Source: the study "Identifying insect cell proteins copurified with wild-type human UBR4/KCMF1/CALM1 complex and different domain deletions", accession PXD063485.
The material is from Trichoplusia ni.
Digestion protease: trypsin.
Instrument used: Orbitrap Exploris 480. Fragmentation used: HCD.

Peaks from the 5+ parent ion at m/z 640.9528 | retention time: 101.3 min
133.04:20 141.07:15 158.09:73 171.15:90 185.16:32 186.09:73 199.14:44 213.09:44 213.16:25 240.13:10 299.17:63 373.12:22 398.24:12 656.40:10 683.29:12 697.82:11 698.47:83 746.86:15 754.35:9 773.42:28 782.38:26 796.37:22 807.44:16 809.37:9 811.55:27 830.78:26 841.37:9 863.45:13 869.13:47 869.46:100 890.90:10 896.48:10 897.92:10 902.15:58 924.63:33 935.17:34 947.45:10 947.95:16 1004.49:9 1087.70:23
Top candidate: NAIVVVDATPFRQWYESHYLLPLGRKK
Certainty: 90%
Next best: none found
Molecular formula: C150H230N40O38
Error: -0.6 ppm
Share of listed intensity explained: 74%
Peak assignments:
133.04 20 ?
141.07 15 ?
158.09 73 a2
171.15 90 int VV-28
185.16 32 int IV-28
186.09 73 b2
199.14 44 int VV
213.09 44 ?
213.16 25 int IV
240.13 10 ?
299.17 63 b3
373.12 22 ?
398.24 12 b4
656.40 10 y11^2
683.29 12 ?
697.82 11 ?
698.47 83 y6
746.86 15 ?
754.35 9 ?
773.42 28 y18^3
782.38 26 ?
796.37 22 ?
807.44 16 ?
809.37 9 ?
811.55 27 y7
830.78 26 y20^3
841.37 9 ?
863.45 13 ?
869.13 47 y21^3
869.46 100 y21^3 M+1
890.90 10 ?
896.48 10 ?
897.92 10 ?
902.15 58 y22^3
924.63 33 y8
935.17 34 y23^3
947.45 10 ?
947.95 16 ?
1004.49 9 ?
1087.70 23 y9